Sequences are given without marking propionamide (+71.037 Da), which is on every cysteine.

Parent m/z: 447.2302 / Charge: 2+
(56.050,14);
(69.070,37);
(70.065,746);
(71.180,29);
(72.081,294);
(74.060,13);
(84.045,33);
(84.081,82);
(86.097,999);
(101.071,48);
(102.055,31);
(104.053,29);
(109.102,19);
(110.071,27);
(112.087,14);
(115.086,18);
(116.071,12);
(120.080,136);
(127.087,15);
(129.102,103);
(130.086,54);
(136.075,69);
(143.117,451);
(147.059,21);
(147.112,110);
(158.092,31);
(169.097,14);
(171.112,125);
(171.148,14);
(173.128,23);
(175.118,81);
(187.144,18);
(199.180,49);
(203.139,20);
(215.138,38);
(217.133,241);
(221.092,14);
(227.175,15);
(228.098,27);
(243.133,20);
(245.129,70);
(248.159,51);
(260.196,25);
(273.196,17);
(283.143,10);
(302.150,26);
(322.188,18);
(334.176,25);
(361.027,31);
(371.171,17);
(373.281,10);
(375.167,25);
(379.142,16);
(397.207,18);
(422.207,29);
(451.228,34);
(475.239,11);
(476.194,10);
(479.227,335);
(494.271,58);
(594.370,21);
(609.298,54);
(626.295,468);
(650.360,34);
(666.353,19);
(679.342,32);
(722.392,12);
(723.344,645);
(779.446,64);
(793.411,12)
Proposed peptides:
1. GLPFGCTK (confidence 99%)
Mods: only the fixed ones; Elemental formula: C40H64N10O11S; Precursor mass error: -2.0 ppm; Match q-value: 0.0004; Protein match: Heterogeneous nuclear ribonucleoprotein F (HNRNPF, P52597); Order not fixed by the main ion series: G1-L2
Labelled peaks:
- 70.065: imm. P
- 74.060: imm. T
- 84.081: imm. K-NH3
- 86.097: imm. L/I
- 120.080: imm. F
- 129.102: y1-H2O
- 130.086: y1-NH3
- 143.117: a2
- 147.112: y1
- 171.112: b2
- 217.133: internal PF-CO
- 245.129: internal PF
- 248.159: y2
- 302.150: internal PFG
- 379.142: internal FGC
- 422.207: y3
- 476.194: internal PFGC
- 479.227: y4
- 626.295: y5
- 723.344: y6

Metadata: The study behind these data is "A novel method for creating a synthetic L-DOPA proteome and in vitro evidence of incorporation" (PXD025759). The sample comes from Homo sapiens. Sample details: strain: SH-SY5Y; material: cell lysate tryptic digest (pooled, untreated cells); treatment: none (unconverted control digest); dose: none. The protein sample was treated with trypsin for digestion. Spectra were acquired on Q Exactive.